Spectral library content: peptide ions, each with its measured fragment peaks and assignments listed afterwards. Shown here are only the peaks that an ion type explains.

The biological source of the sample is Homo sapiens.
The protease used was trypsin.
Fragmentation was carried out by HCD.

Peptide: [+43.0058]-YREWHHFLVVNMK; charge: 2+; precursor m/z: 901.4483
120.081 -> I=8 "F immonium" / 129.102 -> I=18 "y1-H2O" / 130.086 -> I=9 "y1-NH3" / 136.075 -> I=8 "Y immonium" / 147.113 -> I=22 "y1" / 214.118 -> I=13 "VN internal" / 261.158 -> I=8 "FL internal" / 278.152 -> I=33 "y2" / 285.133 -> I=7 "HF internal" / 313.186 -> I=9 "VVN internal" /
345.157 -> I=6 "VNM internal" / 363.173 -> I=9 "b2" / 375.167 -> I=25 "y3-NH3" / 392.195 -> I=85 "y3" / 398.218 -> I=6 "HFL internal" / 468.197 -> I=9 "b6-NH3^2+" / 474.239 -> I=10 "y4-NH3" / 476.711 -> I=47 "b6^2+" / 491.263 -> I=73 "y4" / 492.218 -> I=10 "b3" /
497.289 -> I=7 "HFLV internal" / 541.731 -> I=17 "b7-NH3^2+" / 550.244 -> I=75 "b7^2+" / 590.331 -> I=40 "y5" / 598.274 -> I=28 "b8-NH3^2+" / 606.786 -> I=100 "b8^2+" / 647.806 -> I=20 "b9-NH3^2+" / 656.320 -> I=59 "b9^2+" / 678.294 -> I=11 "b4" / 697.341 -> I=10 "b10-NH3^2+" /
703.414 -> I=27 "y6" / 705.852 -> I=19 "b10^2+" / 754.361 -> I=21 "b11-NH3^2+" / 754.865 -> I=27 "b11-NH3^2+ isotope" / 762.875 -> I=70 "b11^2+" / 787.366 -> I=6 "a5" / 798.322 -> I=23 "b5-NH3" / 815.354 -> I=52 "b5" / 819.883 -> I=7 "b12-NH3^2+" / 828.392 -> I=8 "b12^2+" /
850.488 -> I=25 "y7" / 892.444 -> I=10 "prec-H2O^2+" / 892.936 -> I=99 "prec-NH3^2+" / 924.417 -> I=6 "a6" / 935.384 -> I=16 "b6-NH3" / 952.412 -> I=26 "b6" / 987.542 -> I=25 "y8" / 1071.485 -> I=8 "a7" / 1082.460 -> I=12 "b7-NH3" / 1099.479 -> I=15 "b7" /
1124.593 -> I=8 "y9" / 1195.534 -> I=12 "b8-NH3" / 1283.643 -> I=15 "a9" / 1311.638 -> I=31 "b9" / 1382.702 -> I=7 "a10" / 1383.702 -> I=8 "a10 isotope" / 1393.662 -> I=10 "b10-NH3" / 1410.701 -> I=22 "b10"
Probability: 99%

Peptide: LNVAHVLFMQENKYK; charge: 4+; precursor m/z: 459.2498
110.072 -> I=54 "H immonium" / 120.081 -> I=94 "F immonium" / 129.103 -> I=58 "y1-H2O" / 130.087 -> I=21 "y1-NH3" / 136.076 -> I=14 "Y immonium" / 147.113 -> I=32 "y1" / 185.166 -> I=14 "VL-CO internal" / 186.124 -> I=100 "NV-CO internal" / 200.140 -> I=11 "a2" / 209.105 -> I=63 "AH internal" /
209.140 -> I=23 "HV-CO internal" / 211.108 -> I=30 "b2-NH3" / 213.160 -> I=11 "VL internal" / 214.119 -> I=32 "NV internal" / 228.135 -> I=59 "b2" / 233.165 -> I=15 "LF-CO internal" / 237.135 -> I=25 "HV internal" / 243.147 -> I=14 "NK internal" / 260.108 -> I=10 "MQ internal" / 261.161 -> I=11 "LF internal" /
276.661 -> I=12 "y4^2+" / 285.157 -> I=10 "NVA internal" / 308.172 -> I=77 "VAH internal" / 310.177 -> I=46 "y2" / 332.175 -> I=14 "y5-H2O^2+" / 350.220 -> I=9 "HVL internal" / 396.206 -> I=16 "y6-H2O^2+" / 396.702 -> I=23 "y6-NH3^2+" / 406.208 -> I=12 "NKY internal" / 407.245 -> I=14 "VAHV internal" /
421.258 -> I=24 "AHVL internal" / 422.215 -> I=21 "NVAH internal" / 438.272 -> I=19 "y3" / 470.732 -> I=31 "y7^2+" / 479.584 -> I=35 "y11^3+" / 497.288 -> I=12 "HVLF internal" / 503.264 -> I=32 "y12^3+" / 535.300 -> I=13 "b5" / 535.756 -> I=9 "y8-NH3^2+" / 536.292 -> I=39 "y13^3+" /
544.267 -> I=44 "y8^2+" / 552.316 -> I=48 "y4" / 574.301 -> I=18 "y14^3+" / 574.637 -> I=21 "y14^3+ isotope" / 600.810 -> I=30 "y9^2+" / 617.341 -> I=29 "b6-NH3" / 634.370 -> I=55 "b6" / 650.345 -> I=46 "y10^2+" / 663.342 -> I=20 "y5-H2O" / 681.359 -> I=95 "y5" /
718.873 -> I=41 "y11^2+" / 754.391 -> I=66 "y12^2+" / 791.408 -> I=22 "y6-H2O" / 792.391 -> I=85 "y6-NH3" / 809.417 -> I=88 "y6" / 894.521 -> I=13 "b8" / 923.433 -> I=14 "y7-NH3" / 940.455 -> I=53 "y7" / 1070.507 -> I=10 "y8-NH3" / 1087.525 -> I=31 "y8" /
1200.613 -> I=31 "y9" / 1299.684 -> I=16 "y10"
Probability: 99%

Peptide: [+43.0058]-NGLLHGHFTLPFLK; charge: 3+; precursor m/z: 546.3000
120.081 -> I=100 "F immonium" / 129.102 -> I=49 "y1-H2O" / 130.086 -> I=30 "y1-NH3" / 147.112 -> I=41 "y1" / 158.056 -> I=12 "b1" / 215.076 -> I=18 "b2" / 242.185 -> I=4 "y2-H2O" / 260.196 -> I=22 "y2" / 311.134 -> I=11 "b3-NH3" / 358.211 -> I=11 "LPF internal" /
378.182 -> I=3 "b7-NH3^2+" / 407.263 -> I=6 "y3" / 502.241 -> I=5 "b9-NH3^2+" / 504.317 -> I=43 "y4" / 510.759 -> I=4 "b9^2+" / 540.627 -> I=5 "prec-NH3^3+" / 598.832 -> I=24 "y10^2+" / 617.401 -> I=4 "y5" / 655.373 -> I=6 "y11^2+" / 718.447 -> I=12 "y6" /
740.423 -> I=12 "y13^2+" / 755.354 -> I=4 "b7-NH3" / 865.514 -> I=11 "y7" / 1059.602 -> I=6 "y9"
Probability: 99%

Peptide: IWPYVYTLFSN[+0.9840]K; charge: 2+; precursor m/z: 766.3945
120.081 -> I=58 "F immonium" / 129.102 -> I=34 "y1-H2O" / 130.086 -> I=11 "y1-NH3" / 136.075 -> I=34 "Y immonium" / 147.112 -> I=18 "y1" / 159.091 -> I=22 "W immonium" / 187.144 -> I=12 "TL-CO internal" / 197.128 -> I=4 "TL-H2O internal" / 215.138 -> I=6 "TL internal" / 233.128 -> I=58 "PY-CO internal" /
261.122 -> I=61 "PY internal" / 272.175 -> I=55 "a2" / 300.171 -> I=25 "b2" / 349.170 -> I=15 "y3" / 360.192 -> I=25 "PYV internal" / 496.241 -> I=21 "y4" / 523.256 -> I=5 "PYVY internal" / 609.322 -> I=19 "y5" / 616.811 -> I=32 "y10^2+" / 710.366 -> I=27 "y6" /
873.430 -> I=56 "y7" / 972.501 -> I=59 "y8" / 1135.570 -> I=31 "y9" / 1232.615 -> I=100 "y10"
Probability: 98%